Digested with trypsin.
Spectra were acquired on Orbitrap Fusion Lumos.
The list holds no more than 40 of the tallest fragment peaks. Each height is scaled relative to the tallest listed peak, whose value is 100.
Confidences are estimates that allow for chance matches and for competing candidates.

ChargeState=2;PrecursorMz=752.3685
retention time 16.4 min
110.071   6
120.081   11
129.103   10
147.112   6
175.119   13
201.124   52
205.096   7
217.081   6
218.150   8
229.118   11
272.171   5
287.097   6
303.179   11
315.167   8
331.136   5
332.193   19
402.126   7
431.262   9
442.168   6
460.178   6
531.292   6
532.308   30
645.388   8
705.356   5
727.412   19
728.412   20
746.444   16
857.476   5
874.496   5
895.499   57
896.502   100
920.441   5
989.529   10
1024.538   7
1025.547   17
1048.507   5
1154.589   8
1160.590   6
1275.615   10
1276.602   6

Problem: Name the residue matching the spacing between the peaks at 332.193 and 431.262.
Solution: The separation is 99.069, consistent with valine (V) at residue mass 99.068.

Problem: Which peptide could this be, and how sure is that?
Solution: DIDGNDQTITVNAK
Estimated confidence: 99%

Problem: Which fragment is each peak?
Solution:
129.103	y1-H2O
147.112	y1
201.124	a2
218.150	y2
229.118	b2
287.097	int DGN
315.167	y3-NH3
332.193	y3
402.126	int DGND
431.262	y4
532.308	y5
645.388	y6
746.444	y7
857.476	y8-NH3
874.496	y8
989.529	y9
1160.590	y11
1275.615	y12